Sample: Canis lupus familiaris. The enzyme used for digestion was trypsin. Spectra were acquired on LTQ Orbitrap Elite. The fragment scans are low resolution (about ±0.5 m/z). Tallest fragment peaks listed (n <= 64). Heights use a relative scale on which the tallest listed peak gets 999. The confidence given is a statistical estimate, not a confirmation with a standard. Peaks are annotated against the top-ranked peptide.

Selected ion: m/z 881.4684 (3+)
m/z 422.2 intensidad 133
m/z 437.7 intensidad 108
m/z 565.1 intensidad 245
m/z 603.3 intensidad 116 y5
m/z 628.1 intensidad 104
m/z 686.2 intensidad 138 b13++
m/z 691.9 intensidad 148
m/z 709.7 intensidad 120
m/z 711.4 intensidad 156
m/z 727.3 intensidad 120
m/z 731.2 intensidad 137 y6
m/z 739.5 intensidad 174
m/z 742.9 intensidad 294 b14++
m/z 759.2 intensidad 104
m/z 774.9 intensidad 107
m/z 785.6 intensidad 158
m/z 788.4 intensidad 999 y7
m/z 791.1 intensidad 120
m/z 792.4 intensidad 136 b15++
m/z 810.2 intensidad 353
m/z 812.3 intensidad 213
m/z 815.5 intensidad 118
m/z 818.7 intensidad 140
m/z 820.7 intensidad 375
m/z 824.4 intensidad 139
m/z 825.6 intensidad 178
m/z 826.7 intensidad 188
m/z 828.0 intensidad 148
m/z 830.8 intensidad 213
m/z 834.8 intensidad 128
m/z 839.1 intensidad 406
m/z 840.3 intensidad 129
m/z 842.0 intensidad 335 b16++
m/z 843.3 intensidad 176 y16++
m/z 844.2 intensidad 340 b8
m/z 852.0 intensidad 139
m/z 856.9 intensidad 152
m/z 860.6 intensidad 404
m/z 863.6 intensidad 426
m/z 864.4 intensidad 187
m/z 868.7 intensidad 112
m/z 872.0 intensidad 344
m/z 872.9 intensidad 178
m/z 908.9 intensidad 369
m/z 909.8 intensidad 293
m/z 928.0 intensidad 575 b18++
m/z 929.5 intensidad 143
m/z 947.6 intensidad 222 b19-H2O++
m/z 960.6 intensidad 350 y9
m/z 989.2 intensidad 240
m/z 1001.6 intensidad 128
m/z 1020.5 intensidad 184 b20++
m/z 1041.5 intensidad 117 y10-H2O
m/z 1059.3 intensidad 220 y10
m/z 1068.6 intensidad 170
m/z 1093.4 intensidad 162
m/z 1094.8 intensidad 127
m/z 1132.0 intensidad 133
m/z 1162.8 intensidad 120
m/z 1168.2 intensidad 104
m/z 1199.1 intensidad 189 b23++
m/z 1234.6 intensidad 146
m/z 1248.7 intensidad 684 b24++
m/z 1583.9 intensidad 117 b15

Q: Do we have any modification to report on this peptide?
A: No reportable modification.

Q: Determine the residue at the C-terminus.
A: K, lysine.

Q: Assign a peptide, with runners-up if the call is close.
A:
* TANLSEEVNKGDILVVATGQPEMVK	99%

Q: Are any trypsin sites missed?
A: Count: 1. Location: after K10.